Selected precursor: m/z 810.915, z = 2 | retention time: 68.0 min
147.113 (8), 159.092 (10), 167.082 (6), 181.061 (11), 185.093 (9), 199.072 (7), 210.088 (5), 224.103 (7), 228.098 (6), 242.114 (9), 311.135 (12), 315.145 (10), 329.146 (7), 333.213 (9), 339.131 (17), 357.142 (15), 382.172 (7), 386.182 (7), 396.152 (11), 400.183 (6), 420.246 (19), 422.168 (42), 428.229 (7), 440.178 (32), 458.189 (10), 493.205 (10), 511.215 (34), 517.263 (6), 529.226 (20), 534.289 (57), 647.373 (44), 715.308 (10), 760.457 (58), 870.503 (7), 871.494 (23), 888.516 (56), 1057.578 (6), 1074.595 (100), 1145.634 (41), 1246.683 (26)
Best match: ESGTTAWQLINSSVK (almost certain, 99%)
Mods: none | Explained intensity: 71% | Bond coverage: 10 of 14 | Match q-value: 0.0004 | Protein's organism: Mus musculus | Precursor neutral mass: 1619.815 Da | Residues the ladder does not order: E1-T4, S13-V14
Peak annotations: y1 (147.113); imm(W) (159.092); b2-H2O (199.072); int. WQ (315.145); y3 (333.213); b4-H2O (357.142); int. AWQ (386.182); y4 (420.246); int. WQL (428.229); b5-H2O (458.189); y5-NH3 (517.263); b6-H2O (529.226); y5 (534.289); y6 (647.373); b7-H2O (715.308); y7 (760.457); y8-H2O (870.503); y8-NH3 (871.494); y8 (888.516); y9-NH3 (1057.578); y9 (1074.595); y10 (1145.634); y11 (1246.683)

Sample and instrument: The biological source of the sample is Mus musculus. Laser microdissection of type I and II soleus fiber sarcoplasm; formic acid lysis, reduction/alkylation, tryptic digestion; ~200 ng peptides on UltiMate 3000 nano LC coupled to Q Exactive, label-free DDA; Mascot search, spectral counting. Recorded for this sample: material: soleus muscle fiber sarcoplasm, laser-microdissected; extract: tryptic digest. Protein cleavage by trypsin. Which instrument? Q Exactive.